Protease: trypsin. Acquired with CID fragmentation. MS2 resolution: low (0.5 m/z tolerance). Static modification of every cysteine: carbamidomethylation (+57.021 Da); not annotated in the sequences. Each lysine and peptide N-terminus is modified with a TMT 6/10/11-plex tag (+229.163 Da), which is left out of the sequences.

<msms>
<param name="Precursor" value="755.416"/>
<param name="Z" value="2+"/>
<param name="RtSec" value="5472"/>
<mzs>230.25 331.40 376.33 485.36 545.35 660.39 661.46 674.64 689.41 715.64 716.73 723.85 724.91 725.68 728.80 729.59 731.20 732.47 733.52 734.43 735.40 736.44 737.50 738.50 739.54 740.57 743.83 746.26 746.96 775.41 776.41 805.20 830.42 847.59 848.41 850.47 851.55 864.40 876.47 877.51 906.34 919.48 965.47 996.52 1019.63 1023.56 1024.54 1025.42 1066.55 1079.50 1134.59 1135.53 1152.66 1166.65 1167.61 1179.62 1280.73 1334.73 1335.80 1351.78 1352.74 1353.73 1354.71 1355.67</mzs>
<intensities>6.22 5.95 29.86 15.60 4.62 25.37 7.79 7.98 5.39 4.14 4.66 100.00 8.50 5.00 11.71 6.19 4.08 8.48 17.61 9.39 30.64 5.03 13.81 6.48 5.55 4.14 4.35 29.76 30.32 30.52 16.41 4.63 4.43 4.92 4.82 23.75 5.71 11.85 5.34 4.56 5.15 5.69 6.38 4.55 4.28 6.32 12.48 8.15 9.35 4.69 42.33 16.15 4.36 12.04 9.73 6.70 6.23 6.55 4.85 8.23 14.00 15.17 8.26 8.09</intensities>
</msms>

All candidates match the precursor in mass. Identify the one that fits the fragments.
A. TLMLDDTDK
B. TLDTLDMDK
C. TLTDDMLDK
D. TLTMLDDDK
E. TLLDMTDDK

C.

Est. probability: 99%
Identified fragments: b8 1134.59 | y4 735.40 | b5 775.41 | y1 376.33 | precursor-H2O++ 746.26 | b4 660.39 | y5 850.47 | b5 M+1 776.41 | b8 M+1 1135.53 | y7 1066.55 | b4 M+1 661.46 | y8 1179.62 | y6 965.47 | y5 M+1 851.55 | b6 906.34 | y4 M+1 736.44 | b3 545.35 | b7 1019.63